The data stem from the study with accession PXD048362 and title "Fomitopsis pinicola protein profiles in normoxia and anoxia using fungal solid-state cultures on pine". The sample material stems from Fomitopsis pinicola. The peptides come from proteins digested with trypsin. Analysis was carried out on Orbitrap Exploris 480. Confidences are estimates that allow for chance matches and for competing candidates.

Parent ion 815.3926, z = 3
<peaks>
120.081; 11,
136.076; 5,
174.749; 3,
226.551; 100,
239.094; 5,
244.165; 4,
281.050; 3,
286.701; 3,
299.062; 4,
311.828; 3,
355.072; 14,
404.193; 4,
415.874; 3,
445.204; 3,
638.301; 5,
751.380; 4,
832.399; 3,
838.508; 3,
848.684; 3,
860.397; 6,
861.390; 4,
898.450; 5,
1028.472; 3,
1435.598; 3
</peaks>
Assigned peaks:
imm. F 120.081
imm. Y 136.076
y(2) 244.165
y(3) 404.193
int(PAFE) 445.204
y(5) 638.301
y(6) 751.380
a(8) 832.399
b(8) 860.397
y(7) 898.450
b(10) 1028.472
Candidates:
1) MSRGEEGLPAFEELFLYAC(cam)PK 90%
Chemical formula: C110H166N26O33S2
Precursor error: +0.3 ppm
Bond coverage: 7 of 20
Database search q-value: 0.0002
Residues the ladder does not order: M1-L8, P9-A10, F11-L14, Y17-A18, P20-K21